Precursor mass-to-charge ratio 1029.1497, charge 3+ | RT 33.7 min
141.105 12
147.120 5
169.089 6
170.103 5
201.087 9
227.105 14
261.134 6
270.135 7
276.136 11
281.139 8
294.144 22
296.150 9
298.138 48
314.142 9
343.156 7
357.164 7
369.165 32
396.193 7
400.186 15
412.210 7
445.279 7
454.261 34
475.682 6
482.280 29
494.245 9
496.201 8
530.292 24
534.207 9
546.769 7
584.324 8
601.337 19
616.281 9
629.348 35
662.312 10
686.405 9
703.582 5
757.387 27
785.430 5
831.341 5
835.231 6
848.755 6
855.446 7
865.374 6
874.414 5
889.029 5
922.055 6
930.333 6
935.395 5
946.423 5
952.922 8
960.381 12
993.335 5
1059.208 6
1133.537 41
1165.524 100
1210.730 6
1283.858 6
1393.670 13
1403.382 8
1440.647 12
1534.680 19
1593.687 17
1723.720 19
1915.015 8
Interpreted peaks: y2 +M(+15.99)K at 294.144 | y4 +SI at 494.245 | b2 +AP at 169.089 | b3 +E at 298.138 | b4 +A at 369.165 | b5 +L at 482.280 | b6 +F at 629.348 | b7 +Q at 757.387 | y2-H2O at 276.136 | y5-NH3^2 at 296.150 | a2 at 141.105 | a3 at 270.135 | a5 at 454.261 | a6 at 601.337
Likeliest peptide: APEALFQPSFLGMESAGIHETTYNSIM(+15.99)K
Reliability: likely
Other possibilities: APEALFQPSFLGM(+15.99)ESAGIHETTYNSIMK (unlikely)
Positional isomers that this scan does not fully resolve.

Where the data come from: Sample details: organism: Acanthamoeba castellanii; material: trophozoite cells; method: SDS-PAGE gel bands, nanoESI LC-MS/MS. Digestion: trypsin.